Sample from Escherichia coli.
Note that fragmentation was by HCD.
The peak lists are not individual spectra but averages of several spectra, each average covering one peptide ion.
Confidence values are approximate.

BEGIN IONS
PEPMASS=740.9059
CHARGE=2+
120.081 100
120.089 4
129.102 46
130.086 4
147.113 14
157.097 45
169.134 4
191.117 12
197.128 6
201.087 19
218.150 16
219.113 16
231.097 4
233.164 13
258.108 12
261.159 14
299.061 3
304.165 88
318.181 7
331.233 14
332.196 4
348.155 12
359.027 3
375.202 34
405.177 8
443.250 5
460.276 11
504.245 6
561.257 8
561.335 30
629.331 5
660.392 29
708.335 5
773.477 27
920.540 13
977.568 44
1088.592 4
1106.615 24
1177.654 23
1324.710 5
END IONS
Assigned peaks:
imm. F 120.08
a1 129.10
y1-NH3 130.09
y1 147.11
b1 157.10
int(FA-CO) 191.12
int(AE) 201.09
y2 218.15
int(FA) 219.11
int(TE) 231.10
int(FL-CO) 233.16
int(AEG) 258.11
int(FL) 261.16
b2 304.17
int(GFL) 318.18
y3 331.23
int(FAE) 348.16
b3 375.20
int(FAEG) 405.18
y4-NH3 443.25
y4 460.28
b4 504.25
y6 660.39
b6 708.34
y7 773.48
y8 920.54
y9 977.57
y10-H2O 1088.59
y10 1106.62
y11 1177.65
y12 1324.71
Best match: [Carbamyl]-LFAEGFLVTEIAK
How sure: 99%
Alternative assignments: none close
Mods: carbamylation on the N-terminus
Share of listed intensity explained: 91%
Bond coverage: 11 of 12
Taxon: Escherichia coli